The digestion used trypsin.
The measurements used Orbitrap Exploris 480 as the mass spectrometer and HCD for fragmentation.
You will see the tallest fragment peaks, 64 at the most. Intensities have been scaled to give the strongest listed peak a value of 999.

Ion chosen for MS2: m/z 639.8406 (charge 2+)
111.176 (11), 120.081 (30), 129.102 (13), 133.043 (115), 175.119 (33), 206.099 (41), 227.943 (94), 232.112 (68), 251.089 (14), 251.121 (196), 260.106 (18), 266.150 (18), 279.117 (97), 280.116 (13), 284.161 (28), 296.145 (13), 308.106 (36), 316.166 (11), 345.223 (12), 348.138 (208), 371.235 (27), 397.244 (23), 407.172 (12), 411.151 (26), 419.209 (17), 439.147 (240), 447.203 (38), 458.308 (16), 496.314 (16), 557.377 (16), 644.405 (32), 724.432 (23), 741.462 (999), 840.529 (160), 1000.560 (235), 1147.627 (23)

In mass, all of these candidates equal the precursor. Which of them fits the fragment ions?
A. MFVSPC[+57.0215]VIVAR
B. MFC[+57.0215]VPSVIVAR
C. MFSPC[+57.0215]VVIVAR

Candidate B. Matched b and y ion counts: 7 for A, 12 for B and 7 for C.

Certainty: firm, 99%
Assigned peaks: y7 at 741.462, b3 at 439.147, y9 at 1000.560, a2 at 251.121, y8 at 840.529, C(cam) immonium at 133.043, b2 at 279.117, C[+57.0215]V-CO internal at 232.112, FC[+57.0215] internal at 308.106, y1 at 175.119, y6 at 644.405, F immonium at 120.081, VPS internal at 284.161, y7++ at 371.235, a3 at 411.151, y10 at 1147.627, PSVI internal at 397.244, y7-NH3 at 724.432, C[+57.0215]V internal at 260.106, VPS-H2O internal at 266.150, PSVIV internal at 496.314, y5 at 557.377, y4 at 458.308, FC[+57.0215]V internal at 407.172, y3 at 345.223